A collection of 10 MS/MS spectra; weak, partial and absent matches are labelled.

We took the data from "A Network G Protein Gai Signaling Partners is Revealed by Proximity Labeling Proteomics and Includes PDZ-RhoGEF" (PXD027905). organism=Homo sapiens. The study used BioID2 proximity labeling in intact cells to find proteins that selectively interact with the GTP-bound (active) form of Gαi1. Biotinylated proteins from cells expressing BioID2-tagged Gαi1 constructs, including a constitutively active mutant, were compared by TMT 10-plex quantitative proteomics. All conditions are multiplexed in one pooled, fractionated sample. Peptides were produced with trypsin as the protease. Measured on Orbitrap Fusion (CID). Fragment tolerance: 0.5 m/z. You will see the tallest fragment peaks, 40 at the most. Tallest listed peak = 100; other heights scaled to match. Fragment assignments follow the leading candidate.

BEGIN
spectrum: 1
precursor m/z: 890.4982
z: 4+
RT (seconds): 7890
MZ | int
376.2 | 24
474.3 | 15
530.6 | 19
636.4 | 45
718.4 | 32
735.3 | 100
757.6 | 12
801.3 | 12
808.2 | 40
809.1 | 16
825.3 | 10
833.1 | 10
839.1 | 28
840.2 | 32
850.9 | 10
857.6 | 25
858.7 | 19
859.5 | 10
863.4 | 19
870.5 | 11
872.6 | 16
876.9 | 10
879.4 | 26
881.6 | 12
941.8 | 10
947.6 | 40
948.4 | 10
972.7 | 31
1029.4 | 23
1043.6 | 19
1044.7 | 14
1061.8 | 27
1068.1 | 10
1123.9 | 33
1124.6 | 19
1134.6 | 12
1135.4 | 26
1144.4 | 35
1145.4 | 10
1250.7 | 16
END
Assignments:
y1 +K[TMT6plex]	376.2
y5	718.4
y8 +PLD	1043.6
y11++ +TK[TMT6plex]L	808.2
y17++	1144.4
y19++ +PD	1250.7
y20+++ +E	876.9
b2 +[TMT6plex]-ED	474.3
b5++ +VK[TMT6plex]E	530.6
b7++ +PD	636.4
b13++	972.7
b19+++	947.6
y17-H2O++	1135.4
y8 M+1	1044.7
Candidate: [TMT6plex]-EDVK[TMT6plex]EPDVSEELDTK[TMT6plex]LPLDGGLDK[TMT6plex] as its M+1 isotope (99%)

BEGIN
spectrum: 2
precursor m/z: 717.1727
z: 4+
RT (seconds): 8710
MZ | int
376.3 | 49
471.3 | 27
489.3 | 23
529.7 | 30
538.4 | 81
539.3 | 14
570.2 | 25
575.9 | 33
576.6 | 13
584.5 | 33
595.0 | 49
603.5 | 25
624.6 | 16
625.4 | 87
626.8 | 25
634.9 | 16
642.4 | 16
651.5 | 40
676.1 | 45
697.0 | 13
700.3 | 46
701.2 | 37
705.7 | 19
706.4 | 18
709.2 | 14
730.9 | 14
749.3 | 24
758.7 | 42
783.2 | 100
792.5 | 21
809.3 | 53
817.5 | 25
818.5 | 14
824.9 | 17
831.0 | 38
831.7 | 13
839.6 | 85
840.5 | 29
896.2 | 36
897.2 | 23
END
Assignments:
y1 +K[TMT6plex]	376.3
y2 +L	489.3
y3 +N	603.5
y5++ +K[TMT6plex]N[Deamidated]	538.4
y6++ +I	595.0
y7++ +I	651.5
y9++ +DV	758.7
y10++ +T	809.3
y13+++ +DAV	634.9
b5	817.5
b9++	625.4
b10++ +T	676.1
b12++ +DV	783.2
b13++ +I	839.6
b14++ +I	896.2
y2-H2O	471.3
b5 M+1	818.5
Candidate: [TMT6plex]-NVQFVFDAVTDVIIK[TMT6plex]N[Deamidated]NLK[TMT6plex] (75%); [TMT6plex]-NVQFVFDAVTDVIIK[TMT6plex]NN[Deamidated]LK[TMT6plex] (25%)

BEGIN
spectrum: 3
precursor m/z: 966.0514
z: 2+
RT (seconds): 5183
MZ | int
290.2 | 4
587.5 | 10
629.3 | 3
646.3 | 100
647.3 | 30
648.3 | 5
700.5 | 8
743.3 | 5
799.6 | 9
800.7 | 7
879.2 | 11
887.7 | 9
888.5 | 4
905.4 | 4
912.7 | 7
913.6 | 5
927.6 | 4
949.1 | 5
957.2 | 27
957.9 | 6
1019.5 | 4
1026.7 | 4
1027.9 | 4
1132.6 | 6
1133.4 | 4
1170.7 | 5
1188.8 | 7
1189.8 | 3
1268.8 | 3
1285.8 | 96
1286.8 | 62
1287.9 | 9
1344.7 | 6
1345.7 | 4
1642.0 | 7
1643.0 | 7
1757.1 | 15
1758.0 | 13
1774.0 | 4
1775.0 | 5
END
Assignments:
y2 +DR	290.2
y6	646.3
y9 +SGN[Deamidated]	905.4
y10 +N	1019.5
y11 +I	1132.6
y13 +LV	1344.7
b1 +[TMT6plex]-K[TMT6plex]	587.5
b2 +L	700.5
b3 +V	799.6
b4 +I	912.7
b5 +N	1026.7
b7 +SG	1170.7
b8 +N[Deamidated]	1285.8
b12	1642.0
b13 +D	1757.1
b13++	879.2
y6-NH3	629.3
y7-H2O	743.3
b8-NH3	1268.8
p-H2O++	957.2
y6 M+1	647.3
b4 M+1	913.6
y11 M+1	1133.4
b8 M+1	1286.8
y13 M+1	1345.7
b12 M+1	1643.0
b13 M+1	1758.0
Candidate: [TMT6plex]-K[TMT6plex]LVINSGN[Deamidated]GAVEDR (99%)

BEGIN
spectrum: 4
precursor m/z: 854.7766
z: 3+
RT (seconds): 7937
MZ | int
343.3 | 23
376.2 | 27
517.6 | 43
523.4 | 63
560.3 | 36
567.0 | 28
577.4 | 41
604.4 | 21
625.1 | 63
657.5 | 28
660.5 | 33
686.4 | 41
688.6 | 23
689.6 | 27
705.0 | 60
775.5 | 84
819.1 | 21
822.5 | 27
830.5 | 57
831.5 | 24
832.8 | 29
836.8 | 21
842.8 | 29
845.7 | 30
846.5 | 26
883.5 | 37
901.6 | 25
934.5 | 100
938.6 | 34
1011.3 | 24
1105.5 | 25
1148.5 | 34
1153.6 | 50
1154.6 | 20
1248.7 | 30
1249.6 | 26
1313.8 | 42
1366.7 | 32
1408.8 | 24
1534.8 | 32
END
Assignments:
y1 +K[TMT6plex]	376.2
y2 +F	523.4
y3 +Y	686.4
y5 +QS	901.6
y8 +PSY	1248.7
y8++	625.1
y9 +C[Carbamidomethyl]	1408.8
y9++	705.0
b5	830.5
b8 +PLL	1153.6
b8++	577.4
b9 +C[Carbamidomethyl]	1313.8
b9++	657.5
b14++	938.6
y5-H2O	883.5
b5 M+1	831.5
b8 M+1	1154.6
y8 M+1	1249.6
Candidate: [TMT6plex]-SQQQEPLLC[Carbamidomethyl]PSYQSYFK[TMT6plex] as its M+1 isotope (90%)

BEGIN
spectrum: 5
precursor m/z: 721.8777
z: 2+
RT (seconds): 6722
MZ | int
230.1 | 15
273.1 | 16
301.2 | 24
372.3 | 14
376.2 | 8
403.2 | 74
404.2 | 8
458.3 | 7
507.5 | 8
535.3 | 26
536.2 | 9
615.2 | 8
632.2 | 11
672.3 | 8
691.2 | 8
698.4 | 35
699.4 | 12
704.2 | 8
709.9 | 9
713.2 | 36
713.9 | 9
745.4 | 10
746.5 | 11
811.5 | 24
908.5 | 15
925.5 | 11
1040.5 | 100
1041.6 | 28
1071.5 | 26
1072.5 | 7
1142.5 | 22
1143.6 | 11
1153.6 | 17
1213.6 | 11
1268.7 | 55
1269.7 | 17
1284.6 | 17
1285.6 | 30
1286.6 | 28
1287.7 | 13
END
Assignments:
y3 +LDR	403.2
y5 +ND	632.2
y6 +L	745.4
y7 +Y	908.5
y8 +Y	1071.5
y9 +A	1142.5
b1 +[TMT6plex]-A	301.2
b2 +A	372.3
b3 +Y	535.3
b4 +Y	698.4
b5 +L	811.5
b6 +N	925.5
b7 +D	1040.5
b8 +L	1153.6
b9 +D	1268.7
y5-NH3	615.2
y2-NH3 or a1	273.1
p-H2O++	713.2
p-NH3++	713.9
y3 M+1	404.2
b3 M+1	536.2
b4 M+1	699.4
b7 M+1	1041.6
y8 M+1	1072.5
y9 M+1	1143.6
b9 M+1	1269.7
Candidate: [TMT6plex]-AAYYLNDLDR (99%)

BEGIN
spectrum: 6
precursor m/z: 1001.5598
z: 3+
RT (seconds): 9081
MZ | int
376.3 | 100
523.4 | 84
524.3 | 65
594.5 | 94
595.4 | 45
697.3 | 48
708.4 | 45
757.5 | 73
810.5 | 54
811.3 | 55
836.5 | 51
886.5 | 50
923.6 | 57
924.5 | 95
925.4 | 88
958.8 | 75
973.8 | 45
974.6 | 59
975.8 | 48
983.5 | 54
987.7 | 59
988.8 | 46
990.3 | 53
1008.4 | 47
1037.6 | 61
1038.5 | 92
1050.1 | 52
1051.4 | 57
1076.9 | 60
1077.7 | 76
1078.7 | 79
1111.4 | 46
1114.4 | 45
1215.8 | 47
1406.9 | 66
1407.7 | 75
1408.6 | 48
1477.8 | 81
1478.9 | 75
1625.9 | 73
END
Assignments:
y1 +K[TMT6plex]	376.3
y4 +FM[Oxidation]S	757.5
y5 +E	886.5
y6 +T	987.7
b15++	958.8
b16++ +V	1008.4
b18-H2O++	1114.4
y6 M+1	988.8
Candidate: [TMT6plex]-LVPLYAVVSEEPIYIVTEFM[Oxidation]SK[TMT6plex] as its M+1 isotope (60%)

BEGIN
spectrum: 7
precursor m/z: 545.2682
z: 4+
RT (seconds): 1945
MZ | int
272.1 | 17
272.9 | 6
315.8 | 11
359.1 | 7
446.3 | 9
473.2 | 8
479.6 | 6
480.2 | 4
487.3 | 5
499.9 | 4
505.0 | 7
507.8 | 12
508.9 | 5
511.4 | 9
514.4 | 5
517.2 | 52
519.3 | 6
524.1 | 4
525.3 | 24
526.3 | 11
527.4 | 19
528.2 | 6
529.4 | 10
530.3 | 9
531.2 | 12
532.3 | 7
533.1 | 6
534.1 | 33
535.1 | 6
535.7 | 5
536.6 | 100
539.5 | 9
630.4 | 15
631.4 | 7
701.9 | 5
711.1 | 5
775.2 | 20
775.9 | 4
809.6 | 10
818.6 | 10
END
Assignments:
y3 +PSR	359.1
y4 +S	446.3
y6 +SP	630.4
y6++	315.8
y10++	480.2
y11++ +S	524.1
b6	809.6
b13++	711.1
b14++ +Q	775.2
b14+++	517.2
b15++ +S	818.6
y5-H2O	525.3
y5-H2O M+1	526.3
y6 M+1	631.4
Candidate: [TMT6plex]-QSLGHGQ[Deamidated]HGSGSGQSPSPSR (20%); [TMT6plex]-QSLGHGQHGSGSGQ[Deamidated]SPSPSR (20%); [TMT6plex]-Q[Deamidated]SLGHGQHGSGSGQSPSPSR (20%)

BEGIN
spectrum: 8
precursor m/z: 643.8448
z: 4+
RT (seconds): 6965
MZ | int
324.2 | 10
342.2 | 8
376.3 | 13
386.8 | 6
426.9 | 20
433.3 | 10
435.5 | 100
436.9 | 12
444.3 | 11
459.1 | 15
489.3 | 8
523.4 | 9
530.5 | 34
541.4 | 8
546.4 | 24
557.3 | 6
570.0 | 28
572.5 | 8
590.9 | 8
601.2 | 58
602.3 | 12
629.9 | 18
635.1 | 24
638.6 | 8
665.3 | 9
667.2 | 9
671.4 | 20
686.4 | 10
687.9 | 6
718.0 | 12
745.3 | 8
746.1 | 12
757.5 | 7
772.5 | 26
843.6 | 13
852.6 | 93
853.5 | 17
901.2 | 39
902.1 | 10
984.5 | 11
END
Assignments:
y1 +K[TMT6plex]	376.3
y2 +L	489.3
y3++ +H[Carbamidomethyl]	342.2
y6++ +PDW	541.4
y7++ +G	570.0
y8++ +H	638.6
y9++ +V	687.9
y9+++	459.1
y11+++ +VD	530.5
y13++ +PD	901.2
y13+++	601.2
b2 +[TMT6plex]-VD	444.3
b3 +I	557.3
b4 +N	671.4
b5 +T	772.5
b5++	386.8
b11++	718.0
b9-H2O++	590.9
y4++ or b6++	435.5
b14-H2O++ or y12-H2O++	843.6
y12++ or b14++	852.6
y5 or b7	984.5
Candidate: [TMT6plex]-VDINTPDVDVHGPDWH[Carbamidomethyl]LK[TMT6plex] (70%)

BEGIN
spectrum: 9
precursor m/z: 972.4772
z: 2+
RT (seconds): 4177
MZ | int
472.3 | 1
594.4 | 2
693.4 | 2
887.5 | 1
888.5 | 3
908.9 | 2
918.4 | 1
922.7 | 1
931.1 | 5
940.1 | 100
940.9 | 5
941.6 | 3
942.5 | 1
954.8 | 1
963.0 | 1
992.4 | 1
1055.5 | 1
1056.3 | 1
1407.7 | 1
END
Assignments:
b2 +[TMT6plex]-LE	472.3
Candidate: [TMT6plex]-LEPQADEGGGGGSGGGGRR as its M+1 isotope (55%)

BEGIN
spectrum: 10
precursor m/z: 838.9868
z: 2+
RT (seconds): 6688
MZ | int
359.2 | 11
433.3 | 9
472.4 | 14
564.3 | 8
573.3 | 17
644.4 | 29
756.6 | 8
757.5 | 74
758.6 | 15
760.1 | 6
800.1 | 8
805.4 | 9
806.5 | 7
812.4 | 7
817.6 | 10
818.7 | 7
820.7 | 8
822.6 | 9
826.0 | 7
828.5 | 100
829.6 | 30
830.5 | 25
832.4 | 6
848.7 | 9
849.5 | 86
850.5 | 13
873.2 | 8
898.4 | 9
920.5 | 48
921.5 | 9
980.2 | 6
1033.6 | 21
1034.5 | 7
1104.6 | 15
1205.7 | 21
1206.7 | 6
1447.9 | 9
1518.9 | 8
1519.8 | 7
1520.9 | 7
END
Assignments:
y2 +M[Carbamidomethyl]K[TMT6plex]	564.3
y5 +PST	849.5
y6 +A	920.5
y7 +L	1033.6
y8 +A	1104.6
y9 +T	1205.7
b1 +[TMT6plex]-E	359.2
b2 +I	472.4
b3 +T	573.3
b4 +A	644.4
b5 +L	757.5
b6 +A	828.5
y5-NH3	832.4
b5 M+1	758.6
b6 M+1	829.6
y5 M+1	850.5
y6 M+1	921.5
y7 M+1	1034.5
y9 M+1	1206.7
Candidate: [TMT6plex]-EITALAPSTM[Carbamidomethyl]K[TMT6plex] (90%)